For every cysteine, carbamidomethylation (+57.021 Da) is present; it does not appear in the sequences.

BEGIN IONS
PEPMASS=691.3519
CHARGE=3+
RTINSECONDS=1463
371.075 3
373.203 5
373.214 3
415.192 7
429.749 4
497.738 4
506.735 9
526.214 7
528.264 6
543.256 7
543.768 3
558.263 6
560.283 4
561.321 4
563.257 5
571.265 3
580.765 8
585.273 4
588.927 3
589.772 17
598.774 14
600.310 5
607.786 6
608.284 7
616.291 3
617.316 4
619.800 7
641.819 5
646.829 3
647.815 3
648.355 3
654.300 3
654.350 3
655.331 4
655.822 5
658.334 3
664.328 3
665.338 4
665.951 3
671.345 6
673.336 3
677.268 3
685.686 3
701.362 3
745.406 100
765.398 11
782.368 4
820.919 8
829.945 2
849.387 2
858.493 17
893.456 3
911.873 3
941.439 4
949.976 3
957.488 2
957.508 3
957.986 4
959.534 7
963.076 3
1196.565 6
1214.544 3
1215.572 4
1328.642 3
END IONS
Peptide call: ASQQQKPEDTTIPSTELAK 99%
Bonds covered: 11 of 18
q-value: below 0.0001
From protein: 26S proteasome non-ATPase regulatory subunit 8 (PSMD8, P48556)
Organism: Homo sapiens
Marked peaks:
  561.321 y5
  648.355 y6
  745.406 y7
  373.203 y7^2+
  858.493 y8
  429.749 y8^2+
  959.534 y9
  701.362 y13^2+
  765.398 y14^2+
  893.456 y16^2+
  957.488 y17^2+
  415.192 b4
  543.256 b5
  671.345 b6
  506.735 b9^2+
  1214.544 b11
  607.786 b11^2+
  664.328 b12^2+
  820.919 y15-NH3^2+
  497.738 b9-H2O^2+
  1196.565 b11-H2O
  598.774 b11-H2O^2+
  655.331 b12-H2O^2+
  655.822 b12-NH3^2+
  685.686 prec-NH3^3+
  528.264 PSTEL internal
  608.284 b11^2+ isotope
  957.986 y17^2+ isotope

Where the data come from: The sample originates from Homo sapiens. Sample conditions: material: esophagogastric junction tissue. Proteins were cut into peptides with trypsin. For these measurements the instrument was autoflex.